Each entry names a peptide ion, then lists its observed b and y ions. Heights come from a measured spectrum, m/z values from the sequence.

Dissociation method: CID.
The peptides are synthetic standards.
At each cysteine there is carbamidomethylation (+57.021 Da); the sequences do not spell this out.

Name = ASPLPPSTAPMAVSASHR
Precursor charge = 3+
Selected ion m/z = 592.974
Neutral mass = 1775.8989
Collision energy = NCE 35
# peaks
704.854 = 100 [y14 2+]
470.247 = 23 [y4]
809.922 = 14 [y16 2+]
369.213 = 9 [b4]
656.327 = 3 [y13 2+]
656.347 = 3 [y6]
761.396 = 2 [y15 2+]
256.129 = 1 [b3]
557.279 = 1 [y5]
478.243 = 1 [y9 2+]
466.266 = 1 [b5]
563.319 = 1 [b6]
650.351 = 1 [b7]
399.210 = 1 [y3]
955.478 = 1 [y9]
751.398 = 1 [b8]
858.425 = 1 [y8]
822.436 = 1 [b9]
175.119 = 1 [y1]
919.488 = 1 [b10]
727.385 = 1 [y7]
429.716 = 1 [y8 2+]
364.196 = 1 [y7 2+]
607.801 = 1 [y12 2+]
312.178 = 1 [y2]
328.677 = 1 [y6 2+]
279.143 = 1 [y5 2+]
853.438 = 1 [y17 2+]
1026.515 = 1 [y10]
200.109 = 1 [y3 2+]
1618.837 = 1 [y16]
1220.634 = 1 [b13]

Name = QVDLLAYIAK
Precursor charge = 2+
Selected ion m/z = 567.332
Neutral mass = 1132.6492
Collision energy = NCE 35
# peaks
678.419 = 100 [y6]
494.297 = 55 [y4]
906.529 = 53 [y8]
331.234 = 24 [y3]
218.150 = 16 [y2]
791.503 = 11 [y7]
228.134 = 9 [b2]
453.768 = 5 [y8 2+]
456.245 = 4 [b4]
640.366 = 4 [b6]
343.161 = 3 [b3]
916.514 = 3 [b8]
803.430 = 2 [b7]
987.551 = 2 [b9]
1005.598 = 1 [y9]
396.255 = 1 [y7 2+]
503.303 = 1 [y9 2+]
565.334 = 1 [y5]
283.171 = 1 [y5 2+]

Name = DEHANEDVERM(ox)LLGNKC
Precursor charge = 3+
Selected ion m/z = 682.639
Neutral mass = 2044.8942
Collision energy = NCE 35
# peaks
832.890 = 100 [y14 2+]
618.315 = 53 [y10 2+]
797.372 = 52 [y13 2+]
934.434 = 49 [b16 2+]
784.854 = 41 [b13 2+]
870.386 = 37 [b15 2+]
728.312 = 36 [b12 2+]
811.285 = 27 [b7]
671.770 = 26 [b11 2+]
901.420 = 24 [y15 2+]
382.136 = 21 [b3]
813.365 = 19 [b14 2+]
696.258 = 14 [b6]
478.208 = 13 [y4]
453.173 = 13 [b4]
740.350 = 12 [y12 2+]
567.216 = 11 [b5]
504.260 = 9 [y8 2+]
591.292 = 9 [y5]
568.781 = 8 [y9 2+]
598.252 = 7 [b10 2+]
1039.396 = 5 [b9]
910.354 = 5 [b8]
307.143 = 5 [y2]
675.829 = 4 [y11 2+]
851.411 = 2 [y7]
704.376 = 2 [y6]
421.186 = 2 [y3]
227.090 = 2 [b4 2+]
284.112 = 1 [b5 2+]
1007.513 = 1 [y8]
245.077 = 1 [b2]
426.209 = 1 [y7 2+]
455.680 = 1 [b8 2+]
406.146 = 1 [b7 2+]
1568.701 = 1 [b13]
1195.497 = 1 [b10]
1455.617 = 1 [b12]
1342.533 = 1 [b11]
1625.722 = 1 [b14]
1136.555 = 1 [y9]
211.097 = 1 [y3 2+]
1235.624 = 1 [y10]
965.941 = 1 [y16 2+]
1350.650 = 1 [y11]
296.150 = 1 [y5 2+]

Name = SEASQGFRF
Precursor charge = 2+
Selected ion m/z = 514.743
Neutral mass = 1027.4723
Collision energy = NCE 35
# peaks
432.204 = 100 [b8 2+]
812.405 = 100 [y7]
526.277 = 83 [y4]
217.082 = 64 [b2]
741.368 = 52 [y6]
322.187 = 49 [y2]
166.086 = 40 [y1]
654.336 = 32 [y5]
863.401 = 26 [b8]
288.119 = 25 [b3]
503.210 = 23 [b5]
406.706 = 23 [y7 2+]
707.299 = 21 [b7]
469.256 = 18 [y3]
375.151 = 13 [b4]
560.231 = 5 [b6]
471.227 = 4 [y8 2+]
327.672 = 3 [y5 2+]
371.188 = 2 [y6 2+]
941.448 = 1 [y8]

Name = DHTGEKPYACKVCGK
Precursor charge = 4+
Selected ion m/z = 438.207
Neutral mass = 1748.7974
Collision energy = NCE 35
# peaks
429.864 = 100 [b11 3+]
541.760 = 74 [y9 2+]
500.230 = 72 [b9 2+]
253.093 = 21 [b2]
493.233 = 14 [y8 2+]
411.702 = 12 [y7 2+]
463.233 = 12 [y4]
540.205 = 10 [b5]
364.165 = 9 [y3]
668.300 = 4 [b6]
411.162 = 4 [b4]
232.120 = 3 [y4 2+]
464.712 = 3 [b8 2+]
354.141 = 3 [b3]
580.245 = 3 [b10 2+]
376.183 = 3 [y6 2+]
591.328 = 3 [y5]
605.807 = 2 [y10 2+]
822.396 = 2 [y7]
644.293 = 2 [b11 2+]
404.207 = 2 [y10 3+]
204.134 = 1 [y2]
751.359 = 1 [y6]
698.839 = 1 [y12 2+]
670.328 = 1 [y11 2+]
447.221 = 1 [y11 3+]
499.911 = 1 [y13 3+]
334.654 = 1 [b6 2+]
383.180 = 1 [b7 2+]
296.168 = 1 [y5 2+]
545.597 = 1 [y14 3+]
329.158 = 1 [y8 3+]
516.231 = 1 [b13 3+]
310.143 = 1 [b8 3+]
147.113 = 1 [y1]
251.124 = 1 [y6 3+]
387.166 = 1 [b10 3+]
985.459 = 1 [y8]
765.353 = 1 [b7]
693.827 = 1 [b12 2+]
1082.512 = 1 [y9]
223.438 = 1 [b6 3+]
749.363 = 1 [y13 2+]
1159.484 = 1 [b10]
773.842 = 1 [b13 2+]
182.586 = 1 [y3 2+]
928.416 = 1 [b8]
999.453 = 1 [b9]
177.574 = 1 [b3 2+]
127.050 = 1 [b2 2+]
206.085 = 1 [b4 2+]

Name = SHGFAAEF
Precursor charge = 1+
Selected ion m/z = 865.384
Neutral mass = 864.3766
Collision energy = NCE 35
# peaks
700.305 = 100 [b7]
571.262 = 43 [b6]
500.225 = 22 [b5]
429.188 = 10 [b4]
641.293 = 9 [y6]
282.120 = 3 [b3]
584.271 = 3 [y5]
778.352 = 2 [y7]
366.166 = 2 [y3]
437.203 = 1 [y4]
295.129 = 1 [y2]

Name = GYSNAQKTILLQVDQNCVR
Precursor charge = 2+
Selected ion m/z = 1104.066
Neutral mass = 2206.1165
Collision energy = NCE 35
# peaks
1244.642 = 100 [y10]
676.320 = 88 [y5]
1131.557 = 82 [y9]
1018.473 = 75 [y8]
1458.773 = 73 [y12]
791.346 = 45 [y6]
890.415 = 45 [y7]
1357.726 = 44 [y11]
1531.812 = 37 [b14]
963.489 = 29 [b9]
1189.658 = 29 [b11]
1076.573 = 27 [b10]
850.405 = 24 [b8]
1586.868 = 24 [y13]
994.023 = 16 [y17 2+]
1416.785 = 15 [b13]
1317.716 = 13 [b12]
659.362 = 13 [b12 2+]
749.358 = 11 [b7]
548.261 = 9 [y4]
893.486 = 9 [y15 2+]
793.938 = 7 [y13 2+]
621.263 = 7 [b6]
493.204 = 7 [b5]
1714.927 = 6 [y14]
434.218 = 4 [y3]
1659.870 = 3 [b15]
857.967 = 3 [y14 2+]
679.366 = 3 [y11 2+]
1075.555 = 2 [y18 2+]
1773.913 = 2 [b16]
967.475 = 1 [b17 2+]
1785.964 = 1 [y15]
830.439 = 1 [b15 2+]
422.167 = 1 [b4]
887.460 = 1 [b16 2+]
566.282 = 1 [y9 2+]
595.332 = 1 [b11 2+]
1933.944 = 1 [b17]
538.790 = 1 [b10 2+]
766.409 = 1 [b14 2+]
482.248 = 1 [b9 2+]
1900.007 = 1 [y16]
1987.039 = 1 [y17]
308.124 = 1 [b3]

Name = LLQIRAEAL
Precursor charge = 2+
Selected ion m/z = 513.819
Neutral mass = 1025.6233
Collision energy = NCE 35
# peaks
448.272 = 100 [b8 2+]
800.462 = 75 [y7]
400.735 = 53 [y7 2+]
672.404 = 44 [y6]
824.499 = 30 [b7]
227.175 = 28 [b2]
457.277 = 24 [y8 2+]
895.536 = 21 [b8]
355.234 = 15 [b3]
559.320 = 14 [y5]
203.139 = 13 [y2]
624.419 = 8 [b5]
412.753 = 6 [b7 2+]
468.318 = 5 [b4]
695.456 = 5 [b6]
913.547 = 4 [y8]
403.219 = 4 [y4]
312.713 = 1 [b5 2+]
332.182 = 1 [y3]
348.232 = 1 [b6 2+]
280.164 = 1 [y5 2+]

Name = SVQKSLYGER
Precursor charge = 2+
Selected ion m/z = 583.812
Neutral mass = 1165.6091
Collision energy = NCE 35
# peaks
724.362 = 100 [y6]
852.457 = 45 [y7]
490.762 = 22 [y8 2+]
637.330 = 21 [y5]
524.246 = 21 [y4]
980.516 = 18 [y8]
361.183 = 13 [y3]
315.166 = 10 [b3]
187.108 = 6 [b2]
530.293 = 5 [b5]
806.441 = 5 [b7]
426.732 = 4 [y7 2+]
443.261 = 4 [b4]
643.377 = 4 [b6]
540.296 = 4 [y9 2+]
992.505 = 3 [b9]
175.119 = 3 [y1]
304.162 = 1 [y2]
863.462 = 1 [b8]
496.756 = 1 [b9 2+]
432.235 = 1 [b8 2+]
322.192 = 1 [b6 2+]
319.169 = 1 [y5 2+]